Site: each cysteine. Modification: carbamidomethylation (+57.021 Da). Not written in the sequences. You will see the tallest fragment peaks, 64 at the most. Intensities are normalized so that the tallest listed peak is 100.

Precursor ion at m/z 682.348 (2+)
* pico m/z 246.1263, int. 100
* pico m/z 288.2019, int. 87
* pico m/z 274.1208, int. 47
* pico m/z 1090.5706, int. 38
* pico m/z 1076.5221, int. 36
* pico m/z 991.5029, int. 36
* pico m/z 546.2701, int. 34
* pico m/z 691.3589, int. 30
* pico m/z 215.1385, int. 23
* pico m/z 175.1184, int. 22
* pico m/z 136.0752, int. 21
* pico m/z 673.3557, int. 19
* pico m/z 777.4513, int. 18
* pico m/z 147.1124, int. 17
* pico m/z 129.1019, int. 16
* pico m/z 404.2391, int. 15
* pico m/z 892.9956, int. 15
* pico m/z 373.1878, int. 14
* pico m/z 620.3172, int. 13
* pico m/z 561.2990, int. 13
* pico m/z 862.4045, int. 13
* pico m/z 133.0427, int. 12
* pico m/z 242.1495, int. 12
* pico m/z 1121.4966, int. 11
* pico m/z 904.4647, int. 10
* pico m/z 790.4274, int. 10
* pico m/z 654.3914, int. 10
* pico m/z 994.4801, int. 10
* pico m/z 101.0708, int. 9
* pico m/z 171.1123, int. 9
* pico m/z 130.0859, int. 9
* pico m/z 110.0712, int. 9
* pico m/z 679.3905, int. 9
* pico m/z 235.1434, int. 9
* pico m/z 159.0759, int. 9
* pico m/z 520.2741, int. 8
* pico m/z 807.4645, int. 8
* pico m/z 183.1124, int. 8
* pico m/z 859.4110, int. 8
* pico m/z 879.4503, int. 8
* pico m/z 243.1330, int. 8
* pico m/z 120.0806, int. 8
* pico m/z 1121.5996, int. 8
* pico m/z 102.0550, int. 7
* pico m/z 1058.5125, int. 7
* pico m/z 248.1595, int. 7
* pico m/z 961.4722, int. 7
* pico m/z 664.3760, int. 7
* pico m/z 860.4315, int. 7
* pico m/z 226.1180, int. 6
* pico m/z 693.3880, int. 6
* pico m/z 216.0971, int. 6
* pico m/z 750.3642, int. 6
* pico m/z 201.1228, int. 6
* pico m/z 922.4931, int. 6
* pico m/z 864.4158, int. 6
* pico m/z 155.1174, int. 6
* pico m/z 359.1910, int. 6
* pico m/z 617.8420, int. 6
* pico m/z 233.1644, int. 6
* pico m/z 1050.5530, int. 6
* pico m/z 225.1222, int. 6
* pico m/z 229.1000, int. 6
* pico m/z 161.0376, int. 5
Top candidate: CIVSNVAGSVETK, near certain
Modifications: only the fixed ones
Intensity explained: 44%
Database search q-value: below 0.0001
Residues whose order the peaks leave open: C1-I2, G8-E11
Identified fragments: 147.11 y1, 248.16 y2, 620.32 y6, 691.36 y7, 790.43 y8, 904.46 y9, 991.50 y10, 1090.57 y11, 274.12 b2, 373.19 b3, 129.10 y1-H2O, 130.09 y1-NH3, 359.19 y3-H2O, 546.27 y5-NH3, 133.04 a1, 246.13 a2, 171.11 internal-VA, 216.10 internal-AGS, 102.06 imm. E

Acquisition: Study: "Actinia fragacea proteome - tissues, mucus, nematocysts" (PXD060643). The sample was sourced from Actinia fragacea. The sample: material: nematocysts; extract: SDT buffer protein extract, trypsin digest. The protein sample was treated with trypsin for digestion. Note that the instrument was Q Exactive HF.